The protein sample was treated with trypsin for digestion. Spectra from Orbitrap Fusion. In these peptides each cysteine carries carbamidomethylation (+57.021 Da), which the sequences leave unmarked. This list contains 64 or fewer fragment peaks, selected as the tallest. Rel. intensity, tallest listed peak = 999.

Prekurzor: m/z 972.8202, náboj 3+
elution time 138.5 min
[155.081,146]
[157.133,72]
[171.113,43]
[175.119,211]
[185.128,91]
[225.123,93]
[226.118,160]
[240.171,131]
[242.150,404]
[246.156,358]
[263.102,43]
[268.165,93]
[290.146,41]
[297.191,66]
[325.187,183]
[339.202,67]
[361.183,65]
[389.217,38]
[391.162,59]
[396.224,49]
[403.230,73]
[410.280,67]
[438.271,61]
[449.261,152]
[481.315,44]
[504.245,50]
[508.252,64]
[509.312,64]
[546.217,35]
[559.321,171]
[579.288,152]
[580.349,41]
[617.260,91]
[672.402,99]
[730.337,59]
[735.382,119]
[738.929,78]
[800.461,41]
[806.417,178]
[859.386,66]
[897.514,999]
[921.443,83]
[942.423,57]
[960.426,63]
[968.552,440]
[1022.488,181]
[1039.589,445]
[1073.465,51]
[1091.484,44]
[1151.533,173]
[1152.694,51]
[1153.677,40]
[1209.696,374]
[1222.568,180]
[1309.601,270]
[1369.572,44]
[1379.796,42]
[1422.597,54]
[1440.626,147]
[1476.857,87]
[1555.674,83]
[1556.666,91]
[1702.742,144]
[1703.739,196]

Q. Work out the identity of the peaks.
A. {"y8": 897.51, "y10": 1039.59, "y9": 968.55, "y12": 1209.70, "y1": 175.12, "internal-PGIG": 325.19, "y5": 559.32, "internal-PQ": 226.12, "y8++": 449.26, "internal-PG": 155.08, "y6": 672.40, "internal-PGI": 268.17, "b6": 617.26, "b2": 185.13, "y15": 1476.86, "y15++": 738.93, "y3": 403.23, "a2": 157.13, "internal-PQI": 339.20, "b8": 859.39, "internal-PGIGLA": 509.31, "b9": 960.43, "internal-PGIGL": 438.27, "b7": 730.34, "b9-H2O": 942.42, "b13-H2O": 1422.60, "b10-H2O": 1073.47, "internal-PQIG": 396.22, "b10": 1091.48, "b12": 1369.57, "internal-GI": 171.11, "y14": 1379.80, "y7": 800.46, "y2": 290.15}

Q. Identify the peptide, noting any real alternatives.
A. ALADDMLETMYDAPGIGLAAPQIGVLDR
Confidence: 99%
Probably mixed in: LQFDMSAETDAGVAFDAR (2+, m/z 972.44): b2 242.15, y2 246.16, y3 361.18, b3 389.22, b4 504.25, y4 508.25, y5 579.29, y7 735.38, y8 806.42, y9 921.44, y10 1022.49, y11 1151.53, y12 1222.57, y13 1309.60, y15 1555.67, y16 1702.74